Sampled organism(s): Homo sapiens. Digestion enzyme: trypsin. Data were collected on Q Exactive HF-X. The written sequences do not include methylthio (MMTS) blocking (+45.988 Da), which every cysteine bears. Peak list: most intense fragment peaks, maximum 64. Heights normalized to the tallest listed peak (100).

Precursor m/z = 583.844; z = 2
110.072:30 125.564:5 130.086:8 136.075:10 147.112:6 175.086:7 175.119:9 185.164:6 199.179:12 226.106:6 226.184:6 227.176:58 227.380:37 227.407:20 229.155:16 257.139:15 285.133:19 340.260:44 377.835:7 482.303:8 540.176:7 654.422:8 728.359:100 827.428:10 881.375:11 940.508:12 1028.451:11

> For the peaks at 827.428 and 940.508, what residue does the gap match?
It works out to 113.080, which fits leucine or isoleucine (L/I) (residue mass 113.084).

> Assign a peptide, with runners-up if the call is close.
1. LLLVPCPPLR (confidence 0.99)

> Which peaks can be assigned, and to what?
728.36 (y6), 227.18 (b2), 340.26 (b3), 199.18 (a2), 940.51 (y8), 827.43 (y7), 175.12 (y1)

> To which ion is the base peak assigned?
It is y6 at m/z 728.359: the last 6 residues (PCPPLR), charge 1+.

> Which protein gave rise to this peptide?
ATPase family gene 2 protein homolog B (AFG2B, Q9BVQ7), residues 99 to 108.

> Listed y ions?
y1, y6, y7 and y8.